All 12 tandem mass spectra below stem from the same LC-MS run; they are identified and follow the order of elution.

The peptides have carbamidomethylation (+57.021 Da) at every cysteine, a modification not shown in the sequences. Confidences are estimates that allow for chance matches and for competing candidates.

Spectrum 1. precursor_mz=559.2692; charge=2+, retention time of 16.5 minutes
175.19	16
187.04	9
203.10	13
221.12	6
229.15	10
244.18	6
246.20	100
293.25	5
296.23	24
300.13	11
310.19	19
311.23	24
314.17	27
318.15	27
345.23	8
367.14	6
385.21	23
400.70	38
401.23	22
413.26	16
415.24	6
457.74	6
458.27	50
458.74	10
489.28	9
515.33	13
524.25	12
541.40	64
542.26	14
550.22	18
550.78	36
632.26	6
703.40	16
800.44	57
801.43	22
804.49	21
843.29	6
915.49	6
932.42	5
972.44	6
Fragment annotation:
y5: 632.26
y6 +A: 703.40
y7 +P: 800.44
y7²⁺: 400.70
y8 +D: 915.49
y8²⁺: 458.27
b2 +SD: 203.10
b3 +D: 318.15
b4 +P: 415.24
b8: 843.29
b3-H2O: 300.13
a2: 175.19
parent-H2O²⁺: 550.22
y7 isotope: 801.43
Rank 1: SDDPAEEVKK, probability 0.99
Precursor mass error: -5.4 ppm
Observed mass: 1116.524 Da

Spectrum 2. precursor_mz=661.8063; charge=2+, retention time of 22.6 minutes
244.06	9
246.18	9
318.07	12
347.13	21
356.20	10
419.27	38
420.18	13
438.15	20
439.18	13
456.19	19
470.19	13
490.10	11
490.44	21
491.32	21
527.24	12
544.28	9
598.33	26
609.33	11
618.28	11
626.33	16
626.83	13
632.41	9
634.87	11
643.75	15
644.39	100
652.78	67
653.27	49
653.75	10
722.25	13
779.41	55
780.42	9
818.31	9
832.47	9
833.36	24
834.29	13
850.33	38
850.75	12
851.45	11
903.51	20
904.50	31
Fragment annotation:
y2 +AR: 246.18
y8: 722.25
y9 +G: 779.41
y10 +A: 850.33
b6: 544.28
y10-H2O: 832.47
y10-NH3: 833.36
b4-H2O: 356.20
b5-NH3: 456.19
b6-NH3: 527.24
parent-H2O²⁺: 652.78
y9 isotope: 780.42
y10-NH3 isotope: 834.29
Rank 1: QASSVAGGGSMGSAR, probability 0.90
Precursor mass error: -4.8 ppm
Observed mass: 1321.598 Da

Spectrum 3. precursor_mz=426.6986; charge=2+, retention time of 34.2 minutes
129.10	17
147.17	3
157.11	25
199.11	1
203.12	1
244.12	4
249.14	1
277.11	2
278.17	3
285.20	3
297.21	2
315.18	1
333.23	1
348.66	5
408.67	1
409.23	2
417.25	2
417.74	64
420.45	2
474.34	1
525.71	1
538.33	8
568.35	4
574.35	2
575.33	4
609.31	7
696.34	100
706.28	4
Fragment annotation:
y1 +K: 147.17
y2 +M: 278.17
y3 +M: 409.23
y4 +E: 538.33
y5 +A: 609.31
y6 +S: 696.34
y6²⁺: 348.66
b2 +GV: 157.11
b3 +S: 244.12
b4 +A: 315.18
b6 +EM: 575.33
b7 +M: 706.28
b4-H2O: 297.21
a2 or y1-H2O: 129.10
parent-H2O²⁺: 417.74
Rank 1: GVSAEMMK, probability 0.99
Precursor mass error: -6.4 ppm
Observed mass: 851.383 Da

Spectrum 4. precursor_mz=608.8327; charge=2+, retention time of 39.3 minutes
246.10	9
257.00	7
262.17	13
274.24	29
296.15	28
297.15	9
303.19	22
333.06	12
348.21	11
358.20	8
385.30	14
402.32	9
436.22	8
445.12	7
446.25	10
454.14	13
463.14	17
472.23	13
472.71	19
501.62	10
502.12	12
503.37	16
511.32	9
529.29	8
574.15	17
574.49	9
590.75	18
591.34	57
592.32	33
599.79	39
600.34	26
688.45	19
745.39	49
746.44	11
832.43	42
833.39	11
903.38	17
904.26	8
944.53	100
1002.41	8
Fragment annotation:
y2 +AR: 246.10
y3 +G: 303.19
y4 +V: 402.32
y5 +T: 503.37
y6 +A: 574.15
y8 +GG: 688.45
y9 +G: 745.39
y10 +S: 832.43
y11 +A: 903.38
y12 +V: 1002.41
y12²⁺: 502.12
b4: 385.30
b5 +S: 472.23
b6 +G: 529.29
b3-H2O: 296.15
b5-H2O: 454.14
b6-H2O: 511.32
parent-H2O²⁺: 599.79
y9 isotope: 746.44
y10 isotope: 833.39
y11 isotope: 904.26
Rank 1: LTVASGGGATVGAR, probability 0.99
Precursor mass error: -5.2 ppm
Observed mass: 1215.651 Da

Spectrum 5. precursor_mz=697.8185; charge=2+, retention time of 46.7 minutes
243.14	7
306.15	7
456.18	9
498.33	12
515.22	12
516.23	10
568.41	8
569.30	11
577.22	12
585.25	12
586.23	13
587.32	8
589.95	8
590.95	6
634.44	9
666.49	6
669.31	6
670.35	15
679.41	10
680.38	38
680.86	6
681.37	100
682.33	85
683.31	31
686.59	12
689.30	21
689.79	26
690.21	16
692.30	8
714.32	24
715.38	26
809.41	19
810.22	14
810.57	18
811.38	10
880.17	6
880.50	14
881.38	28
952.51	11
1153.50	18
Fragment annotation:
y2 +MR: 306.15
y5 +PDY: 681.37
y6 +Q: 809.41
y7 +A: 880.50
b2 +LE: 243.14
b5 +SNA: 515.22
b6 +A: 586.23
b7 +Q: 714.32
b5-NH3: 498.33
b6-NH3: 569.30
parent-NH3²⁺: 689.79
Rank 1: LESNAAQPDYMR, probability 0.99
Precursor mass error: -5.1 ppm
Observed mass: 1393.622 Da

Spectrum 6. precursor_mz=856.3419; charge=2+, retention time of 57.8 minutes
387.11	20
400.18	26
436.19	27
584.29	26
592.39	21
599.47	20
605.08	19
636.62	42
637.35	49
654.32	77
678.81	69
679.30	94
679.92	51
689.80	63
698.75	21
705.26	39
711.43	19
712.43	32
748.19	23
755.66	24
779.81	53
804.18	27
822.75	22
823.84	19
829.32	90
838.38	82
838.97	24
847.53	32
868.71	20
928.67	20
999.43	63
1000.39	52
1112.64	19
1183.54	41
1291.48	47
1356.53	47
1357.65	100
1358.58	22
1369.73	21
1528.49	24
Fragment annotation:
y5: 592.39
y12: 1291.48
y13²⁺ +S: 689.80
b7: 748.19
parent-H2O²⁺: 847.53
Rank 1: FSVSPDDADGEGAECR, probability 0.90
Precursor mass error: -5.8 ppm
Observed mass: 1710.669 Da

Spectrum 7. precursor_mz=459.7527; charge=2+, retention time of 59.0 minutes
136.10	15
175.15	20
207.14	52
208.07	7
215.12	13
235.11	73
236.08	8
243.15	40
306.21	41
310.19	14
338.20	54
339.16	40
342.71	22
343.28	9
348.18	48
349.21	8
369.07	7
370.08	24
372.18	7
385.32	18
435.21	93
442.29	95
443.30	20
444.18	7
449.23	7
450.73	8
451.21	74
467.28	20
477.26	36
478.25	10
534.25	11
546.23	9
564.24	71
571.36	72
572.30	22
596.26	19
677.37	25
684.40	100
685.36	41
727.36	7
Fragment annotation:
y1 +R: 175.15
y3 +PL: 385.32
y4 +G: 442.29
y5 +E: 571.36
y6 +L: 684.40
y6²⁺: 342.71
b2 +AY: 235.11
b3 +L: 348.18
b4 +E: 477.26
b5 +G: 534.25
b7-NH3: 727.36
a2: 207.14
a4: 449.23
parent-H2O²⁺: 450.73
immonium Y: 136.10
y4 isotope: 443.30
b4 isotope: 478.25
y5 isotope: 572.30
y6 isotope: 685.36
Rank 1: AYLEGPLR, probability 0.99
Precursor mass error: -6.8 ppm
Observed mass: 917.491 Da

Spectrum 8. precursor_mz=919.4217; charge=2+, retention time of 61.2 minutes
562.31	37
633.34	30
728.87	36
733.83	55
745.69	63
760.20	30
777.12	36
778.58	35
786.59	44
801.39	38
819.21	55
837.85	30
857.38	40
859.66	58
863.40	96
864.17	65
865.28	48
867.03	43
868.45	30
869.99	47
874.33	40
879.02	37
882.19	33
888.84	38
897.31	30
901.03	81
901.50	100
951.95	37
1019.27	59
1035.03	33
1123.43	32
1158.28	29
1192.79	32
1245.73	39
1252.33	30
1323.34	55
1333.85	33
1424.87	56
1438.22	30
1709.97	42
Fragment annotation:
y11: 1123.43
y11²⁺: 562.31
y17: 1709.97
b8: 786.59
b9 +A: 857.38
Rank 1: KAEADAEAAAEEASFAEK, probability 0.90
Precursor mass error: -4.8 ppm
Observed mass: 1836.829 Da

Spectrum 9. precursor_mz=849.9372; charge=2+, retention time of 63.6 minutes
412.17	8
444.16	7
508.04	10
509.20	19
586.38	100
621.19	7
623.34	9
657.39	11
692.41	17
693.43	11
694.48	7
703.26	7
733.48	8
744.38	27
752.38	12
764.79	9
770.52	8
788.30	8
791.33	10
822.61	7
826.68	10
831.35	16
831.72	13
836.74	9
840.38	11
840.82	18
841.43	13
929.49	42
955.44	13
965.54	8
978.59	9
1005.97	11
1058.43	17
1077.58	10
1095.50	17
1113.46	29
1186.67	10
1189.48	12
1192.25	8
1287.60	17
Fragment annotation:
y5: 586.38
y6 +A: 657.39
y7 +S: 744.38
y9 +GQ: 929.49
y10 +E: 1058.43
y11 +Q: 1186.67
y12 +T: 1287.60
y15²⁺ +LGA: 764.79
b5: 412.17
b8 +TQE: 770.52
b10 +GQ: 955.44
b12 +SA: 1113.46
b7-H2O: 623.34
b8-H2O: 752.38
b12-H2O: 1095.50
parent-H2O²⁺: 840.82
Rank 1: LGLGATQEGQSAPSLNR, probability 0.99
Precursor mass error: -5.8 ppm
Observed mass: 1697.860 Da

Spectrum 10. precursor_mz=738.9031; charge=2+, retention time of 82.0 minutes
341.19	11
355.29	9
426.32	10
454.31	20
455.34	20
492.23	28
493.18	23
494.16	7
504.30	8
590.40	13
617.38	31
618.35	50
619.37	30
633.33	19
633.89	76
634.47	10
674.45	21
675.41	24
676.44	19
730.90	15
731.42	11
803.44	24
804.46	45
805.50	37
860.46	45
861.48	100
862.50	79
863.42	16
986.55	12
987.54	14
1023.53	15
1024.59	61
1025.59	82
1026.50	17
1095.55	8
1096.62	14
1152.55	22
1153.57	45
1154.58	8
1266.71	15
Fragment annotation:
y4: 492.23
y7 +PTI: 803.44
y8 +G: 860.46
y9 +Y: 1023.53
y12²⁺ +LGA: 633.33
b5: 454.31
b6 +Y: 617.38
b7 +G: 674.45
a4: 355.29
a5: 426.32
Rank 1: VLLGAYGPTISTER, probability 0.90
Precursor mass error: -4.6 ppm
Observed mass: 1475.792 Da

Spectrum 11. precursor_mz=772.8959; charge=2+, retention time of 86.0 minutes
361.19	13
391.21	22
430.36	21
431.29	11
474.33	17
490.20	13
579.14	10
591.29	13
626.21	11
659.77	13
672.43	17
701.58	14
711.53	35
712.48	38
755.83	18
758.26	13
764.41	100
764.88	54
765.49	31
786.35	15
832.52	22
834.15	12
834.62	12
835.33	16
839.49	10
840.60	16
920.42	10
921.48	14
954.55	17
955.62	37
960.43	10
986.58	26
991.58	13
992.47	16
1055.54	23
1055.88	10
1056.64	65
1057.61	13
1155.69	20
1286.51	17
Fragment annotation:
y4: 430.36
y7 +PLA: 711.53
y8 +Q: 839.49
y9 +D: 954.55
y10 +T: 1055.54
b5: 490.20
b6 +T: 591.29
a4: 391.21
parent-NH3²⁺: 764.88
Rank 1: AMESATDQPLAAVLK, probability 0.90
Precursor mass error: -9.3 ppm
Observed mass: 1543.777 Da

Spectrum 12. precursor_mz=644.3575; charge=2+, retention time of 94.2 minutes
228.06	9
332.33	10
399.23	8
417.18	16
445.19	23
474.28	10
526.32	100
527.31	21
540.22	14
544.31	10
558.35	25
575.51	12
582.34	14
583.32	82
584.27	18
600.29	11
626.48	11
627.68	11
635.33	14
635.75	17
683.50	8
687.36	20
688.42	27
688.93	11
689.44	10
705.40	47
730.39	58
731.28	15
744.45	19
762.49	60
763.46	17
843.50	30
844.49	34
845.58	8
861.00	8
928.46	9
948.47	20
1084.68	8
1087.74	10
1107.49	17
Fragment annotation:
y4: 474.28
y5 +T: 575.51
y6 +I: 688.42
y8 +GV: 844.49
b7: 600.29
y5-NH3: 558.35
b7-H2O: 582.34
parent-H2O²⁺: 635.33
y8 isotope: 845.58
Rank 1: SGLGEGVITDVLK, probability 0.90
Precursor mass error: -6.0 ppm
Observed mass: 1286.700 Da

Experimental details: Sample: Prymnesium parvum. Lyophilized cells lysed in urea/SDS buffer, sonicated, reduced (DTT), alkylated (IAA), trypsin digested; nanoLC C18 (150 mm) 183-min gradient, Orbitrap Fusion positive mode, data-dependent HCD with ion-trap MS2. The digesting enzyme was trypsin. Acquired on Orbitrap Fusion with CID. MS2 resolution: low (0.5 m/z tolerance).